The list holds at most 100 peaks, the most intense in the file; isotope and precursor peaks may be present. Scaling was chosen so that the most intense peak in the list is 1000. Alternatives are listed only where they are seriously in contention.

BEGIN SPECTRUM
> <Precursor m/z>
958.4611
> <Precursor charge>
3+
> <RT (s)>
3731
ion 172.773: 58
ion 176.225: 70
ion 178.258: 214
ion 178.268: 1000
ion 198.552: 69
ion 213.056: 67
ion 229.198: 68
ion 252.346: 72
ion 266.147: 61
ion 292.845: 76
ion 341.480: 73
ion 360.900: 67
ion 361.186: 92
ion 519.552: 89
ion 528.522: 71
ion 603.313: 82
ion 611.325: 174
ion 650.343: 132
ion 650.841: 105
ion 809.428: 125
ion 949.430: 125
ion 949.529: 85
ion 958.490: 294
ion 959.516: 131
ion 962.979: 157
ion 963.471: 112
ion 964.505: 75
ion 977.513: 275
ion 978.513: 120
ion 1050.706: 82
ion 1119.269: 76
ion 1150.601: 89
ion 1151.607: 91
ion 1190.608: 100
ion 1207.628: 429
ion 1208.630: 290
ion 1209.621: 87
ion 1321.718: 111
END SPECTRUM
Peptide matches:
1. EGYPLPYEPPATDGSPGPAPAPTPGPGAGR [60%]
2. anything else [40%]
What each peak is: 977.513 y11, 611.325 y7, 962.979 y22²⁺, 650.343 y15²⁺, 809.428 y9, 949.430 b8, 978.513 y11 13C, 650.841 y15²⁺ 13C, 266.147 internal PPA

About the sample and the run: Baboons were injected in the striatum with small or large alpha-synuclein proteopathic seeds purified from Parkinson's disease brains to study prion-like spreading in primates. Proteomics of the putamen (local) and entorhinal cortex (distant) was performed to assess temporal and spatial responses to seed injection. Recorded for this sample: organism: Papio (baboon). Proteins were digested with trypsin. MS2 spectra: HCD, acquired on Orbitrap Fusion Lumos.